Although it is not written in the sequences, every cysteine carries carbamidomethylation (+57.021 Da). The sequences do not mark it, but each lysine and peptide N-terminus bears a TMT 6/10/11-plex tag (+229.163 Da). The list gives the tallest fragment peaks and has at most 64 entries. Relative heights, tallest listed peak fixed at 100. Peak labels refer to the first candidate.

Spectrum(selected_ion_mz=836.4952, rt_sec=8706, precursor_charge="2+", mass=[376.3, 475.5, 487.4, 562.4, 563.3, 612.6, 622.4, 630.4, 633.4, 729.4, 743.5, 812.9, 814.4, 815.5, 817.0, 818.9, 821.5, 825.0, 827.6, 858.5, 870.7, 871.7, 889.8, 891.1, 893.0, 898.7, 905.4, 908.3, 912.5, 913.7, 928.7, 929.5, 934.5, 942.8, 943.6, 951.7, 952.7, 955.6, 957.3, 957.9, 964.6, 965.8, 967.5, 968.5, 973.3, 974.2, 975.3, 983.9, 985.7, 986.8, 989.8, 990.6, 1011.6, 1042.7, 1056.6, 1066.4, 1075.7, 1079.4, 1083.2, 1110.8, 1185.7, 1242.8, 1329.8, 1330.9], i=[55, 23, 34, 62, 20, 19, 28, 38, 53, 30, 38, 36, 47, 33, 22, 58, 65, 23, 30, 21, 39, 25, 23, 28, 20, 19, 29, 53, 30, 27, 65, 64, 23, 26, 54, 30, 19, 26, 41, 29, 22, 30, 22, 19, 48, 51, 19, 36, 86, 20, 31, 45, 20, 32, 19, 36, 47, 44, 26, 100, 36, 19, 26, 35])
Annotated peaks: {"y4": 487.4, "b4": 630.4, "y6": 729.4, "b5": 743.5, "b6": 814.4, "p-H2O++": 827.6, "y7": 858.5, "y8": 929.5, "b7": 943.6, "y9": 1042.7, "b8": 1056.6, "b9": 1185.7, "y11": 1242.8, "y12": 1329.8}
Possible identities:
1. ISSLLAELEAIQR [near certain]
Elemental formula: C71[13C]4H131N18[15N]O23
Mass error: -0.7 ppm
Matched intensity: 21%
Bonds covered: 8 of 12
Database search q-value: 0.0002
From protein: Transcription termination factor 2 (TTF2, Q9UNY4)
Position in protein: 993-1005
Residues whose order the peaks leave open: S3-L4, A10-R13

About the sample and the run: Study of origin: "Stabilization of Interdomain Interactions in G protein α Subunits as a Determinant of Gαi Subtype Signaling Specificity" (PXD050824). In terms of species, the sample is from Homo sapiens. Digestion was done with trypsin. MS/MS on Orbitrap Fusion, fragmentation by CID. Expect fragment mass errors of up to 0.5 m/z.